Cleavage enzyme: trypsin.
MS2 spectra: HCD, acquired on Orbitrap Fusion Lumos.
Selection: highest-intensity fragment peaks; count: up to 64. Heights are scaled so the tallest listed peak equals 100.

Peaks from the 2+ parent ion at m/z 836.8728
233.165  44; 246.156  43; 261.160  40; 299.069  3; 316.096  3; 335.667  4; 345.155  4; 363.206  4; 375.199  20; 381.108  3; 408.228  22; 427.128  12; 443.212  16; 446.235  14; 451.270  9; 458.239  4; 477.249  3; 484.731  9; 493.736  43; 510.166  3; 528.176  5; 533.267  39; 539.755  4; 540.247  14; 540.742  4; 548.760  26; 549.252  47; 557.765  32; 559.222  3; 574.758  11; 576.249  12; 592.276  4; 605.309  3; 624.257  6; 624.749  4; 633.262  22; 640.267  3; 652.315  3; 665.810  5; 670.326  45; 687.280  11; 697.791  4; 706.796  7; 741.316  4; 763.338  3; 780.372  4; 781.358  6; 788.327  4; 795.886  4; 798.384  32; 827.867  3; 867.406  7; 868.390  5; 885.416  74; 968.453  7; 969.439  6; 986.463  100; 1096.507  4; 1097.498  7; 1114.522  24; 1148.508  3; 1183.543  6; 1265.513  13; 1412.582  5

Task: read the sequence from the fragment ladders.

Since the precursor at m/z 836.8728 has charge 2+, its neutral mass is 1671.731 Da.

y series, C-terminal residue first, counted from water plus a proton (19.018):
y2 246.156: +227.138 = a gap that could be A + R, or L/I + N, or Q + V
y3 375.199: +129.043 = E
y4 446.235: +71.036 = A
y5 533.267: +87.032 = S
y6 670.326: +137.059 = H
y7 798.384: +128.058 = Q
y8 885.416: +87.032 = S
y9 986.463: +101.047 = T
y10 1114.522: +128.059 = Q
y11 1265.513: +150.991 = C(+47.98)
y12 1412.582: +147.069 = F
From the final y ion to the whole peptide (MH+): 260.16 = a gap that could be F + L/I

Stepping through the b ions from the N-terminus, beginning from a proton (1.007):
b2 261.160: +260.153 = a gap that could be F + L/I
b3 408.228: +147.068 = F
b4 559.222: +150.994 = C(+47.98)
b5 687.280: +128.058 = Q
b6 788.327: +101.047 = T

Partial sequence: [260.153 Da]FC[Trioxidation]QTSQHSAE[227.138 Da].

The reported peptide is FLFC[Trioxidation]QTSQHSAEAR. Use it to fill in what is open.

260.153 Da is FL, whose residues add up to 260.152.
227.138 Da is AR, whose residues add up to 227.138.
Whole peptide: calculated 1671.731 Da, measured 1671.731.

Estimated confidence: 90%
Labelled peaks:
m/z 233.165: a2
m/z 246.156: y2
m/z 261.160: b2
m/z 299.069: internal-FC[Trioxidation]
m/z 375.199: y3
m/z 381.108: internal-C[Trioxidation]QT
m/z 408.228: b3
m/z 427.128: internal-FC[Trioxidation]Q
m/z 443.212: y8^2+
m/z 446.235: y4
m/z 484.731: y9-H2O^2+
m/z 493.736: y9^2+
m/z 528.176: internal-FC[Trioxidation]QT
m/z 533.267: y5
m/z 548.760: y10-H2O^2+
m/z 549.252: y10-NH3^2+
m/z 557.765: y10^2+
m/z 559.222: b4
m/z 624.257: y11-H2O^2+
m/z 624.749: y11-NH3^2+
m/z 633.262: y11^2+
m/z 652.315: y6-H2O
m/z 670.326: y6
m/z 687.280: b5
m/z 697.791: y12-H2O^2+
m/z 706.796: y12^2+
m/z 763.338: y13^2+
m/z 780.372: y7-H2O
m/z 781.358: y7-NH3
m/z 788.327: b6
m/z 798.384: y7
m/z 827.867: p-H2O^2+
m/z 867.406: y8-H2O
m/z 868.390: y8-NH3
m/z 885.416: y8
m/z 968.453: y9-H2O
m/z 969.439: y9-NH3
m/z 986.463: y9
m/z 1096.507: y10-H2O
m/z 1097.498: y10-NH3
m/z 1114.522: y10
m/z 1265.513: y11
m/z 1412.582: y12